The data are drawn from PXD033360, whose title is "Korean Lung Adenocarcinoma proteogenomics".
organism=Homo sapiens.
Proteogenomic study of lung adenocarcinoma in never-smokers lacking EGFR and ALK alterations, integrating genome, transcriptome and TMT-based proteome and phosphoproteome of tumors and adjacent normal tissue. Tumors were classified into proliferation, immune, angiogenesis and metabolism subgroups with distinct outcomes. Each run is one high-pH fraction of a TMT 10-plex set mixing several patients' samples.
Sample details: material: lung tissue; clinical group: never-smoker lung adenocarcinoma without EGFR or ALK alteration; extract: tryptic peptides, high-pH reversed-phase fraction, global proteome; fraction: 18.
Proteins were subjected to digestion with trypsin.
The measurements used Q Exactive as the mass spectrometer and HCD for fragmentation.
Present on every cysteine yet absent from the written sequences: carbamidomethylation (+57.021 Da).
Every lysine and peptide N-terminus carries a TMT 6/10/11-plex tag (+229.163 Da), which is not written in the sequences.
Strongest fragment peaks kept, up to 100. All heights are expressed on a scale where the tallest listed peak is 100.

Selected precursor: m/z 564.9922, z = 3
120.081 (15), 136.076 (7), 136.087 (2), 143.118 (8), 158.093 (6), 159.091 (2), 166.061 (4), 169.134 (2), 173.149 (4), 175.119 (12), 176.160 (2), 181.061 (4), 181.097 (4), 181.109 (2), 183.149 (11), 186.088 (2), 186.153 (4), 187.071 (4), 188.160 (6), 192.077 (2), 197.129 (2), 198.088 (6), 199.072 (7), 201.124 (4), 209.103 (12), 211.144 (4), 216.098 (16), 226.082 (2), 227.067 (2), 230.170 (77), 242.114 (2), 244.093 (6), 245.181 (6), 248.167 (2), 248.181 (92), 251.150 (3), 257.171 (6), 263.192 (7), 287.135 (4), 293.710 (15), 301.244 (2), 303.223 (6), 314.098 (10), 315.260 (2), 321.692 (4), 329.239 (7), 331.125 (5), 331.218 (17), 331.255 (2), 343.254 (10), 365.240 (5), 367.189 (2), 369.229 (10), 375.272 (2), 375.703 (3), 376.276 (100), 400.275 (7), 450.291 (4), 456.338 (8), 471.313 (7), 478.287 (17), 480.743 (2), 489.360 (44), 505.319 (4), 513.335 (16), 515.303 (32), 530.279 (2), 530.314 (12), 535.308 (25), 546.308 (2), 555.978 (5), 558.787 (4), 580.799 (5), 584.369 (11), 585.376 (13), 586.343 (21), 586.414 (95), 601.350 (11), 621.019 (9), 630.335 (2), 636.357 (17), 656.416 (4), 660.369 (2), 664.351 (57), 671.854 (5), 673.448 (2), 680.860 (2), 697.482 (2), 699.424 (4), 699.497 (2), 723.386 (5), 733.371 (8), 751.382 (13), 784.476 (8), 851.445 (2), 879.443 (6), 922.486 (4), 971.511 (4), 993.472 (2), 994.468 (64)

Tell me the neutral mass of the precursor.
Taking the proton mass 1.00728 off the m/z and then multiplying by 3 gives 1691.955 Da.

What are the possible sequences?
  TFGESQDLPLK, probability 99%

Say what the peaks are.
120.081 immonium F | 183.149 LP-CO internal | 187.071 GE internal | 198.088 SQ-H2O internal | 211.144 LP internal | 216.098 SQ internal | 230.170 intact tag | 244.093 QD internal | 245.181 y2++ | 293.710 y3++ | 303.223 a1 | 331.125 SQD internal | 331.218 b1 | 376.276 y1 | 450.291 a2 | 478.287 b2 | 489.360 y2 | 535.308 b3 | 586.414 y3 | 636.357 a4 | 664.351 b4 | 699.497 y4 | 723.386 a5 | 733.371 b5-H2O | 751.382 b5 | 851.445 a6 | 879.443 b6 | 994.468 b7

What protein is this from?
Transcription regulator protein BACH1 (BACH1, O14867), residues 360 to 370.

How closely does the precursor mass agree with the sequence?
The computed m/z is 564.9906; the error is therefore +2.8 ppm.

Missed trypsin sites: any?
The peptide contains none.

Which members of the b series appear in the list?
b1, b2, b3, b4, b5, b6 and b7.